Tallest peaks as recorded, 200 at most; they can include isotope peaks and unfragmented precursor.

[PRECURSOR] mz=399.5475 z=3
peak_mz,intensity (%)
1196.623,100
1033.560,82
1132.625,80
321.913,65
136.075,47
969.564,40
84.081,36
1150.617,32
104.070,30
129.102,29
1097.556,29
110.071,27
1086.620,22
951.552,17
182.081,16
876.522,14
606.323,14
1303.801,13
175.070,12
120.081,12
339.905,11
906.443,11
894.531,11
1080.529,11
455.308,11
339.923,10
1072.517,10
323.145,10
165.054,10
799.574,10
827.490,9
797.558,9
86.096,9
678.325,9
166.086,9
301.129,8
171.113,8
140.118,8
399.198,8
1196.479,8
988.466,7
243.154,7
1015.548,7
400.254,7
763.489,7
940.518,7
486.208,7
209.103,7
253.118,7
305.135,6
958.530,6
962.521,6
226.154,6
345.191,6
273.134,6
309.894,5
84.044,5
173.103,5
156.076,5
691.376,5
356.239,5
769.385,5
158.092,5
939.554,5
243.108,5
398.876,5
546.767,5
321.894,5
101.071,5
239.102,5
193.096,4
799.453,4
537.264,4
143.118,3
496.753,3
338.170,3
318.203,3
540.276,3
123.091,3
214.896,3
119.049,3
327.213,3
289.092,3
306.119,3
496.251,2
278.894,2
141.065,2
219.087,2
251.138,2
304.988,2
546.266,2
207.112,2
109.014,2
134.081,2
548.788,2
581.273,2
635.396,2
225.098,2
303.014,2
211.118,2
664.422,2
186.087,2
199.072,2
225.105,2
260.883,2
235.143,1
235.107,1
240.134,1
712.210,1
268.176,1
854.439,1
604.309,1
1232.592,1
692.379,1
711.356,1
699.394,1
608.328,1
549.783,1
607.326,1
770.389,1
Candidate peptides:
1. VARKPM[Oxidation]KMGY	good
Bonds covered: 8 of 9
Protein: Distal membrane-arm assembly complex protein 1 (DMAC1, Q96GE9)
Species: Homo sapiens
Measured neutral mass: 1195.621 Da
Ion assignments: 84.081 Imm-K-NH3; 136.075 Imm-Y; 143.118 a(2); 171.113 b(2); 182.081 y(1); 239.102 y(2); 327.213 b(3); 455.308 b(4); 581.273 y(5)-CH4SO; 635.396 b(6)-CH4SO; 678.325 y(6)-CH4SO; 699.394 b(6); 763.489 b(7)-CH4SO; 827.490 b(7); 894.531 b(8)-CH4SO; 940.518 b(8)-H2O; 951.552 b(9)-CH4SO; 958.530 b(8); 962.521 y(8)-CH4SO; 1015.548 b(9); 1033.560 y(9)-CH4SO; 1080.529 y(9)-NH3; 1097.556 y(9); 1196.623 prec

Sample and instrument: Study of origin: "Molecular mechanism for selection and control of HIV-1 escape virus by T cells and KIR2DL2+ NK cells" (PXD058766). The study covers Homo sapiens and Human immunodeficiency virus 1. HLA class I-peptide complexes immunoprecipitated with W6/32 from infected cells, acid-eluted, RP-HPLC pre-fractionated into odd/even pools; nanoLC C18 60 min gradient, Q Exactive HF-X DDA, HCD. Data were acquired on peptides that had not been treated with a protease.